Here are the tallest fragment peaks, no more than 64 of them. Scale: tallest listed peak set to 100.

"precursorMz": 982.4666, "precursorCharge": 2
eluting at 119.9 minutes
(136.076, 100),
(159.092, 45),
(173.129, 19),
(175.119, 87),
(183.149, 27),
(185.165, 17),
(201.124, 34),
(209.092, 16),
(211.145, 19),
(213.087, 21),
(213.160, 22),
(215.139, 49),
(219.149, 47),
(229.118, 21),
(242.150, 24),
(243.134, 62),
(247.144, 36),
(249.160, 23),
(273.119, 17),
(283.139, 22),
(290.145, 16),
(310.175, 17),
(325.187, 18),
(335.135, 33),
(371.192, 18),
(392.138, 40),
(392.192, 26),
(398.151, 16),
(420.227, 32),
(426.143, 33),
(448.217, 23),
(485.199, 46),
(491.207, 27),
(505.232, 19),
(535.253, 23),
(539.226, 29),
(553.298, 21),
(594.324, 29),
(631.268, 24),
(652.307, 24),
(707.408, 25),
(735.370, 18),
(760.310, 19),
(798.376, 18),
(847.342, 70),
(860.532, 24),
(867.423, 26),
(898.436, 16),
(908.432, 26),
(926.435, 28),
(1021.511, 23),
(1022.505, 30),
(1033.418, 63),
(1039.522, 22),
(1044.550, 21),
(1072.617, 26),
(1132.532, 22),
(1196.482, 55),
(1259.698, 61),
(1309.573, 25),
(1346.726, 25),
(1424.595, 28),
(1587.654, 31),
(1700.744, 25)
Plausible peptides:
#1 VFEDVLESFYSIDC(+57.02)IK (highly likely, 90%)
Elemental formula: C90H134N18O29S | Theoretical neutral mass: 1962.9285 Da | Error: -5.0 ppm | Share of listed intensity explained: 15% | Cleavages seen: 6 of 15 | Precursor neutral mass: 1962.919 Da | Residues the ladder does not order: V1-F2, E3-E7, S8-F9, S11-I12, C14-K16
Identified fragments:
  420.227 y3
  535.253 y4
  735.370 y6
  898.436 y7
  1132.532 y9
  247.144 b2
  219.149 a2
  136.076 imm. Y

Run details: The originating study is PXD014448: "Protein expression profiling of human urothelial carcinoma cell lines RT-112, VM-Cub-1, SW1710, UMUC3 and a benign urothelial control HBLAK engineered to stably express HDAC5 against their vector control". The origin of the sample is Homo sapiens. Sample conditions: strain: RT-112; material: cultured cells; genotype: empty vector control; health: urothelial carcinoma; medium: DMEM GlutaMAX with 10% fetal calf serum. Proteolysis: trypsin. Instrument and fragmentation method: Q Exactive, HCD.